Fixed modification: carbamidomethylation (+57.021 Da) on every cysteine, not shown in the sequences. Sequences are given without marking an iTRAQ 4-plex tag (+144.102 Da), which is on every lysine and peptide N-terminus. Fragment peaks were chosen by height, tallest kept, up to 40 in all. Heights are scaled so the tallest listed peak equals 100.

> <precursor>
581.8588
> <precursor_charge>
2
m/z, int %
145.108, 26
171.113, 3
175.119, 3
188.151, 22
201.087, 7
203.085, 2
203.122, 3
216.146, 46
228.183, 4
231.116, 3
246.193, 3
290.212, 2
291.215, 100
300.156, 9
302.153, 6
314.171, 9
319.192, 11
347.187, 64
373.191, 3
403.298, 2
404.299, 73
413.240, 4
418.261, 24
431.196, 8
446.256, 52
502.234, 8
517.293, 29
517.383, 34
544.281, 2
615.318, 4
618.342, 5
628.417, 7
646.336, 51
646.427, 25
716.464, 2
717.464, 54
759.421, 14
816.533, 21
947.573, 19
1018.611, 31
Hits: {"AMVAEIIK": 0.99}
Chemical formula: C47[13C]6H95N11[15N]2O13S; Theoretical neutral mass: 1161.7035 Da; Precursor error: -0.4 ppm; Backbone bonds with an ion: 7 of 7; Order taken from the database: none
Ions assigned: 145.11 = tag ion, 171.11 = internal VA, 188.15 = a1, 201.09 = internal AE, 203.12 = internal MV-CO, 216.15 = b1, 231.12 = internal MV, 291.22 = y1, 300.16 = internal VAE, 302.15 = internal MVA, 314.17 = internal AEI, 319.19 = a2, 347.19 = b2, 404.30 = y2, 413.24 = internal VAEI, 418.26 = a3, 431.20 = internal MVAE, 446.26 = b3, 517.29 = b4, 517.38 = y3, 618.34 = a5, 628.42 = y4-H2O, 646.34 = b5, 646.43 = y4, 717.46 = y5, 759.42 = b6, 816.53 = y6, 947.57 = y7

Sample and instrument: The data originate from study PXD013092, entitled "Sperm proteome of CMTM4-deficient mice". Sample species: Mus musculus. Sample details: material: sperm; itraq mix: Cmtm4 knockout and wild type. Cleaved with trypsin. What were the spectra measured on? Q Exactive.